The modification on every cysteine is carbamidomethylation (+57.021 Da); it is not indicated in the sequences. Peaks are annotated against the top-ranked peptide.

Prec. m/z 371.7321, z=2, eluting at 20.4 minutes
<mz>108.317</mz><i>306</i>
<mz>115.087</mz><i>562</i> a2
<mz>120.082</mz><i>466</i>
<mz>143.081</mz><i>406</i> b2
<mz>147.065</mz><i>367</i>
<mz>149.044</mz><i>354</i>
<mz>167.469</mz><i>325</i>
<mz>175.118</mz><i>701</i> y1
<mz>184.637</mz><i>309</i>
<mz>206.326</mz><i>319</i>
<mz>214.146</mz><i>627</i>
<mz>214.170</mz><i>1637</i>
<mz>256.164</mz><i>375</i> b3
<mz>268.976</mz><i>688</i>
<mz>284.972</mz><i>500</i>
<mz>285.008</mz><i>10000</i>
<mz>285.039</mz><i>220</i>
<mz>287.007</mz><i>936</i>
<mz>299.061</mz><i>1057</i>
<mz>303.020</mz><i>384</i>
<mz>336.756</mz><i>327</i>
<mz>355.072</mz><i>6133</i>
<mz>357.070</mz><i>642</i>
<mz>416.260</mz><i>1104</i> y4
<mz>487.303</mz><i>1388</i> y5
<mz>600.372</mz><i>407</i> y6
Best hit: AALAIAGR
ID confidence: 0.99
Modifications: none
Molecular formula: C32H59N11O9
Error: -0.1 ppm
Share of listed intensity explained: 16%
Cleavages seen: 4 of 7
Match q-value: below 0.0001
Protein match: Putative cystathionine beta-lyase (Rv2294, P9WQ83)
Protein's organism: Mycobacterium tuberculosis

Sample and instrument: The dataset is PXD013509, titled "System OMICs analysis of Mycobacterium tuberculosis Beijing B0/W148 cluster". The sample comes from Mycobacterium tuberculosis. Conditions of this sample: material: cells; medium: Middlebrook 7H9 with OADC; extract: whole-cell lysate, in-gel trypsin digest. The proteins had been digested by trypsin. Mass spectrometer used: Q Exactive.